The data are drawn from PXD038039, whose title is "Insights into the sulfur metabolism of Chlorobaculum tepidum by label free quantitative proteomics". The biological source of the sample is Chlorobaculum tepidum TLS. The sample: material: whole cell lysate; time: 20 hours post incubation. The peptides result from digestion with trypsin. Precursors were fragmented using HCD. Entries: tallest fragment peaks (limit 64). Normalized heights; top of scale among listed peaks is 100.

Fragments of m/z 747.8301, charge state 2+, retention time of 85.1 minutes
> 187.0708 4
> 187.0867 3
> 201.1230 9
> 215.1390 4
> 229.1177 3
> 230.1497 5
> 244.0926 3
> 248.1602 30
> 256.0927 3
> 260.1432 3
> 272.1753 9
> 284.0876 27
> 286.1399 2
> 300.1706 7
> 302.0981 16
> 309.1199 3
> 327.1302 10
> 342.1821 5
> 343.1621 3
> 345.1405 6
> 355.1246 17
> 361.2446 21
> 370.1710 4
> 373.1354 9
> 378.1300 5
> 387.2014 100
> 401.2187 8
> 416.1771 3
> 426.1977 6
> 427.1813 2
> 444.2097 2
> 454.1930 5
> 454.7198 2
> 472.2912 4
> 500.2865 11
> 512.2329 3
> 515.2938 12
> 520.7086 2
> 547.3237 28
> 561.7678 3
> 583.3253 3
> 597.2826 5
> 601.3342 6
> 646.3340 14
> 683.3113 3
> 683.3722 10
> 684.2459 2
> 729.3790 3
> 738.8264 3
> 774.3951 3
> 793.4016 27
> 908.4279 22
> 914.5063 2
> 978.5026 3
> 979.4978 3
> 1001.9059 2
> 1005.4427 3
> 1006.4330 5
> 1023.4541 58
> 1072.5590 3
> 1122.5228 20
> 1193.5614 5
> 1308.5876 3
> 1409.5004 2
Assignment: EGDAVDDFMKPDR - high
PTMs: none; Monoisotopic mass: 1493.6457 Da; Precursor mass error: -0.0 ppm; Share of listed intensity explained: 64%; Cleavages seen: 10 of 12; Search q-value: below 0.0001; Protein: UDP-glucose 6-dehydrogenase (CT1177, Q8KD77)
Fragment matches:
> 187.0708 4 <b_2>
> 187.0867 3 <?>
> 201.1230 9 <?>
> 215.1390 4 <?>
> 229.1177 3 <?>
> 230.1497 5 <?>
> 244.0926 3 <internal GDA>
> 248.1602 30 <?>
> 256.0927 3 <?>
> 260.1432 3 <internal MK>
> 272.1753 9 <?>
> 284.0876 27 <b_3-H2O>
> 286.1399 2 <internal DAV>
> 300.1706 7 <?>
> 302.0981 16 <b_3>
> 309.1199 3 <?>
> 327.1302 10 <?>
> 342.1821 5 <?>
> 343.1621 3 <internal GDAV>
> 345.1405 6 <a_4>
> 355.1246 17 <b_4-H2O>
> 361.2446 21 <?>
> 370.1710 4 <y_3-NH3>
> 373.1354 9 <b_4>
> 378.1300 5 <internal DDF>
> 387.2014 100 <y_3>
> 401.2187 8 <?>
> 416.1771 3 <?>
> 426.1977 6 <?>
> 427.1813 2 <?>
> 444.2097 2 <?>
> 454.1930 5 <b_5-H2O>
> 454.7198 2 <y_7²⁺>
> 472.2912 4 <?>
> 500.2865 11 <?>
> 512.2329 3 <y_8²⁺>
> 515.2938 12 <y_4>
> 520.7086 2 <?>
> 547.3237 28 <?>
> 561.7678 3 <y_9²⁺>
> 583.3253 3 <?>
> 597.2826 5 <y_10²⁺>
> 601.3342 6 <?>
> 646.3340 14 <y_5>
> 683.3113 3 <y_12²⁺>
> 683.3722 10 <?>
> 684.2459 2 <b_7-H2O>
> 729.3790 3 <?>
> 738.8264 3 <precursor-H2O²⁺>
> 774.3951 3 <?>
> 793.4016 27 <y_6>
> 908.4279 22 <y_7>
> 914.5063 2 <?>
> 978.5026 3 <?>
> 979.4978 3 <?>
> 1001.9059 2 <?>
> 1005.4427 3 <y_8-H2O>
> 1006.4330 5 <y_8-NH3>
> 1023.4541 58 <y_8>
> 1072.5590 3 <?>
> 1122.5228 20 <y_9>
> 1193.5614 5 <y_10>
> 1308.5876 3 <y_11>
> 1409.5004 2 <?>